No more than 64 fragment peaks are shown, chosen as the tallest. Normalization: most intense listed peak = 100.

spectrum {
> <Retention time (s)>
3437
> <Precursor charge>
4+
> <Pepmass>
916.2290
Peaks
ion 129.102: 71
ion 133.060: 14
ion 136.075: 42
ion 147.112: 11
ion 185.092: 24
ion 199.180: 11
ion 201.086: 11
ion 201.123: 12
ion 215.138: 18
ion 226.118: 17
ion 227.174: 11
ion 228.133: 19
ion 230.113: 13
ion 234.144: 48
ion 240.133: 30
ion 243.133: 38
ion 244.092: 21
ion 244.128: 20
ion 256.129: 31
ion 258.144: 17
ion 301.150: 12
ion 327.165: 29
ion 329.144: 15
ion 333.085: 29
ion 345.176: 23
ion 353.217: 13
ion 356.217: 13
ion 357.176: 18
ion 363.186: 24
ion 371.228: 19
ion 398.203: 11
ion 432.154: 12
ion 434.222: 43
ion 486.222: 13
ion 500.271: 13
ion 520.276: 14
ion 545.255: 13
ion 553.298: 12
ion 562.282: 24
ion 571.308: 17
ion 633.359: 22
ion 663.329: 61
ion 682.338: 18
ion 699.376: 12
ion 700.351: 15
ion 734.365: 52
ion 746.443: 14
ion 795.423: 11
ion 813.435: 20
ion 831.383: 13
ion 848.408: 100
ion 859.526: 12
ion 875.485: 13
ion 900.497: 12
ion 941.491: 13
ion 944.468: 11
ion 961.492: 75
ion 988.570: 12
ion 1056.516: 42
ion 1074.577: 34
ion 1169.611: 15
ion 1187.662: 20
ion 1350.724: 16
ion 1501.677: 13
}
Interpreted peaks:
147.11  y1 +K
234.14  y2 +S
363.19  y3 +E
434.22  y4 +A
562.28  y5 +Q
663.33  y6 +T
734.37  y7 +A
848.41  y8 +N
961.49  y9 +L
1074.58  y10 +I
1187.66  y11 +L
1350.72  y12 +Y
258.14  b2 +EK
371.23  b3 +I
500.27  b4 +E
571.31  b5 +A
700.35  b6 +E
813.44  b7 +L
941.49  b8 +Q
1056.52  b9 +D
1169.61  b10 +I
1501.68  b13 +CND
129.10  y1-18
345.18  y3-18
545.26  y5-17
831.38  y8-17
944.47  y9-17
240.13  b2-18
353.22  b3-18
553.30  b5-18
682.34  b6-18
795.42  b7-18
199.18  int LL-28
201.09  int EA
215.14  int IE-28
227.17  int LL
228.13  int LN
230.11  int TQ
243.13  int IE
244.09  int QD
244.13  int DK
301.15  int ATQ
329.14  int NDV
333.09  int CND
356.22  int LEL
357.18  int LQD
432.15  int CNDV
486.22  int ELQD
520.28  int LDKY
136.08  immonium Y
Call: EKIEAELQDICNDVLELLDKYLILNATQAESK
Confidence: high
Modified residues: none
Elemental formula: C160H265N39O56S
Calculated monoisotopic mass: 3660.8808 Da
Cleavages seen: 22 of 31
Source protein: 14-3-3 protein beta/alpha (Ywhab, Q9CQV8)
Residues: 86-117
Species: Mus musculus
Residues the ladder does not order: E1-K2, C11-D13, V14-K20

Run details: Taxonomy: Mus musculus. Sample conditions: strain: Neuro-2a; material: cell lysate pulldown; genotype: GFP-ataxin-1[85Q] expression; treatment: arsenite; dose: 300 uM; time: 1 h arsenite after 24 h transfection; extract: GFP-trap pulldown. The protease used was trypsin. These spectra were measured on Q Exactive.